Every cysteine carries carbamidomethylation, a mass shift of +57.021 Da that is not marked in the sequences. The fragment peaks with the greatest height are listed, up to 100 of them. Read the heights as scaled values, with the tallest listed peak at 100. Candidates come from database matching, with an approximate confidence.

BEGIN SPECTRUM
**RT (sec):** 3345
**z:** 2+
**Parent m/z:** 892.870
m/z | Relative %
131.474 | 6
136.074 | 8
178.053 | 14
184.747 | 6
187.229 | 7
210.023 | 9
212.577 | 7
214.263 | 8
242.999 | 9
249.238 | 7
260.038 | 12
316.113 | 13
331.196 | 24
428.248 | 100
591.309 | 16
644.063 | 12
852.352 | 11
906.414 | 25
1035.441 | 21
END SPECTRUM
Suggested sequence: EAEDM[Oxidation]TWEGEYPPSK (90%)
Calculated monoisotopic mass: 1783.7247 Da; Intensity explained: 59%; Observed mass: 1783.725 Da; Stretches of unproven order: E1-W7, E8-E10, P13-K15
Assignments: 136.074 imm. Y | 316.113 AED internal | 331.196 y3 | 428.248 y4 | 591.309 y5 | 906.414 y8

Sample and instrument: Conditions of this sample: organism: bacterioplankton community (unclassified bacteria); material: seawater, 0.2-3 µm filter fraction (free-living bacteria); setting: coastal North Sea, 1 m depth, spring phytoplankton bloom; time: sampling day 7; time of day: 9 pm (late); fraction: gel slice 19. Proteolytic enzyme: trypsin. Instrument used: Q Exactive. Fragmentation used: HCD.